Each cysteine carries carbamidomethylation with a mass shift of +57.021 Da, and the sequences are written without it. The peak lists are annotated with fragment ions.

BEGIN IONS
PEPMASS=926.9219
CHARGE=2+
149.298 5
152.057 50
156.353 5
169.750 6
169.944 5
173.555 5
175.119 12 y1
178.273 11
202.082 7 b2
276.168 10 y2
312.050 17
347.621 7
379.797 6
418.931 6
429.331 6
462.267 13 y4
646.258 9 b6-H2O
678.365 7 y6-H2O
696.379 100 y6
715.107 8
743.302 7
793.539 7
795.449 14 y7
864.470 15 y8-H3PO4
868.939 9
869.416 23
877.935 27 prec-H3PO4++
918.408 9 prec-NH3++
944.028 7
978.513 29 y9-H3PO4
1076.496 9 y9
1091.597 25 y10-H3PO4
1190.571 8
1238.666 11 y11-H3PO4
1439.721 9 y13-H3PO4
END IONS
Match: NSNNSFLNS(+79.97)VPHSVTR (99%)
Modifications: phosphorylation on S9; Theoretical neutral mass: 1851.8265 Da; Precursor mass error: +1.5 ppm; Cleavages seen: 7 of 15; Residues whose order the peaks leave open: N1-S2, N3-L7, N8-S9, P11-H12, S13-V14

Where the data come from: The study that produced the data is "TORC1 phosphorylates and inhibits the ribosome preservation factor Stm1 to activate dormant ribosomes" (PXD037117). The study covers Saccharomyces cerevisiae and Homo sapiens. Experimental condition: extract: phosphopeptides (Fe(III)-IMAC enrichment). Instrument | Orbitrap Fusion Lumos.